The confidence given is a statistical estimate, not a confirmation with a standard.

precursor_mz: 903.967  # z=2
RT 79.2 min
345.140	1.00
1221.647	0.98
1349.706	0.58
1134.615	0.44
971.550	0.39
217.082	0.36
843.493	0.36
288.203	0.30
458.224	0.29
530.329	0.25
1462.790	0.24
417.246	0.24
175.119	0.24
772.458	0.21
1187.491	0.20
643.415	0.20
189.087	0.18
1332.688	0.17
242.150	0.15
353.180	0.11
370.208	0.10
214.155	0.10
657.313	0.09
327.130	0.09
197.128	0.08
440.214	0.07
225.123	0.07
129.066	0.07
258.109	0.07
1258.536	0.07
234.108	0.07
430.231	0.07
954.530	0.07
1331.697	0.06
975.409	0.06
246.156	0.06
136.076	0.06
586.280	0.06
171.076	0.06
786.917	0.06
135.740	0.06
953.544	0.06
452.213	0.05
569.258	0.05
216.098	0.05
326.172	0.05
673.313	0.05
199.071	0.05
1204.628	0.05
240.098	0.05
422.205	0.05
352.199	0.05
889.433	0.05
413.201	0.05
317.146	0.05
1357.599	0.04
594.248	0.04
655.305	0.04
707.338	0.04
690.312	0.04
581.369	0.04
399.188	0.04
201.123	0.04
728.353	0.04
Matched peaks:
  175.12 y1 +R
  288.20 y2 +L
  417.25 y3 +E
  530.33 y4 +I
  643.42 y5 +I
  772.46 y6 +E
  843.49 y7 +A
  971.55 y8 +Q
  1134.62 y9 +Y
  1221.65 y10 +S
  1349.71 y11 +Q
  1462.79 y12 +L
  217.08 b2 +SE
  345.14 b3 +Q
  458.22 b4 +L
  586.28 b5 +Q
  673.31 b6 +S
  953.54 y8-H2O
  954.53 y8-NH3
  1204.63 y10-NH3
  1331.70 y11-H2O
  1332.69 y11-NH3
  786.92 y13-H2O^2
  199.07 b2-H2O
  327.13 b3-H2O
  440.21 b4-H2O
  569.26 b5-NH3
  655.31 b6-H2O
  189.09 a2
  317.15 a3
  430.23 a4
  214.16 int. QL-CO
  216.10 int. QS
  240.10 int. EQ-H2O
  242.15 int. QL
  258.11 int. EQ
  370.21 int. QLQ
  136.08 immonium Y
Candidate sequences:
* SEQLQSYQAEIIELR - near certain, 99%
Mods: none
Monoisotopic mass: 1805.9159 Da
Explained intensity: 83%
Bonds covered: 13 of 14
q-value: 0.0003
Observed mass: 1805.919 Da
Specificity: one end was not made by the enzyme
Order not fixed by the main ion series: S1-E2

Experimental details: The material is from Homo sapiens. The peptides result from digestion with trypsin. The peptide ions were fragmented by HCD; the mass spectrometer was Q Exactive.